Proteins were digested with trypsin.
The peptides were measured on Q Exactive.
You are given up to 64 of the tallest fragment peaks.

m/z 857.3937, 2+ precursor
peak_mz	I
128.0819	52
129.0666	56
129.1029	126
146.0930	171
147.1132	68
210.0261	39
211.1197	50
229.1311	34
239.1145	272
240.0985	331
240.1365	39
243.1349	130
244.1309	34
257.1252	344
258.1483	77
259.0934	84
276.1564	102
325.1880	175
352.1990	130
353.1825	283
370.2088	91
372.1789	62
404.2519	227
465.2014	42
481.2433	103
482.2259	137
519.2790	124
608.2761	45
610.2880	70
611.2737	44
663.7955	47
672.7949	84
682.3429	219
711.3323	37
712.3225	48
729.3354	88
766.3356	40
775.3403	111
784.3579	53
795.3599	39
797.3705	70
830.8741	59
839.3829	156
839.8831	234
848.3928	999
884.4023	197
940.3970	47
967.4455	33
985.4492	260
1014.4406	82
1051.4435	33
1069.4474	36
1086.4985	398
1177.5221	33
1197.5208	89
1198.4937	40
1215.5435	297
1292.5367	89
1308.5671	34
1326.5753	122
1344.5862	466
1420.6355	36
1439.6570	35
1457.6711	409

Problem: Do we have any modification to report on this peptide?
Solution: No, there is none to report.

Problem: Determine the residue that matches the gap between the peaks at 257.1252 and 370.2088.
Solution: Subtraction gives 113.0836, which matches the residue mass of leucine or isoleucine (L/I) (113.0841).

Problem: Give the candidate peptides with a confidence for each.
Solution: QQIEETTSDYDKEK, 99%

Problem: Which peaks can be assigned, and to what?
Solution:
848.3928	prec-H2O^2
1344.5862	y11
1457.6711	y12
1086.4985	y9
257.1252	b2
240.0985	b2-NH3
1215.5435	y10
353.1825	b3-NH3
239.1145	b2-H2O
985.4492	y8
404.2519	y3
682.3429	y5
884.4023	y7
482.2259	b4-NH3
243.1349	internal IE
352.1990	b3-H2O
129.1029	y1-H2O
519.2790	y4
1326.5753	y11-H2O
775.3403	b13-H2O^2
481.2433	b4-H2O
276.1564	y2
370.2088	b3
1197.5208	y10-H2O
1292.5367	b11-H2O
259.0934	internal EE
672.7949	y11^2
1014.4406	b9-H2O
258.1483	y2-H2O
610.2880	b5-H2O
797.3705	y6
147.1132	y1
372.1789	internal IEE
784.3579	y13-H2O^2
712.3225	b6-NH3
663.7955	y11-H2O^2
608.2761	y10^2
611.2737	b5-NH3
711.3323	b6-H2O
1420.6355	b12-H2O
1439.6570	y12-H2O
229.1311	a2
244.1309	internal DK
967.4455	y8-H2O

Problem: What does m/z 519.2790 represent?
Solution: The signal at m/z 519.2790 is annotated y4: the last 4 residues (DKEK), charge 1+.

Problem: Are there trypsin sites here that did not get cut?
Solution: 1 left uncut: after K12.